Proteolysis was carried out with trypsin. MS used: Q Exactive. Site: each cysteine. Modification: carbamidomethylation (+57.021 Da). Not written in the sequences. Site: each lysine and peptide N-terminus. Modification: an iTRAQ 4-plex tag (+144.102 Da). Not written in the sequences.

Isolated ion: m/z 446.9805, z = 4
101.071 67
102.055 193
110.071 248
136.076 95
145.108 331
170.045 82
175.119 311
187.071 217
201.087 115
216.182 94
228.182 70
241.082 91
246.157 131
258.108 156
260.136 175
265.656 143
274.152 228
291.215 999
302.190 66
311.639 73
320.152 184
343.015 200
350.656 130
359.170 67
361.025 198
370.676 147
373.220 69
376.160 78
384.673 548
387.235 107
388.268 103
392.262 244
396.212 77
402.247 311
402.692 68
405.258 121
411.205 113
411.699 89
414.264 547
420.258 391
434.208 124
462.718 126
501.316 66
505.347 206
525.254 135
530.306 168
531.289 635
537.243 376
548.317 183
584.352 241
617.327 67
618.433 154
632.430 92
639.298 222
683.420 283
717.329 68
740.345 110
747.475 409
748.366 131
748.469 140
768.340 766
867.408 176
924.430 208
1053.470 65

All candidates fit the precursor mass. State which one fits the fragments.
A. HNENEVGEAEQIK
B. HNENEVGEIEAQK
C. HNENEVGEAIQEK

Selected: C, HNENEVGEAIQEK.

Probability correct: 99%
Assigned peaks: Imm-Q at 101.071; Imm-E at 102.055; Imm-H at 110.071; intact tag at 145.108; int GE at 187.071; int EA at 201.087; int QE at 258.108; y3-H2O++ at 265.656; y1 at 291.215; b4-NH3++ at 311.639; b4++ at 320.152; b5-NH3++ at 376.160; b5++ at 384.673; b2 at 396.212; y2-H2O at 402.247; y2 at 420.258; b6++ at 434.208; b7++ at 462.718; b3 at 525.254; y3-H2O at 530.306; y3-NH3 at 531.289; y3 at 548.317; b4 at 639.298; a5 at 740.345; b5 at 768.340; b6 at 867.408; b7 at 924.430; b8 at 1053.470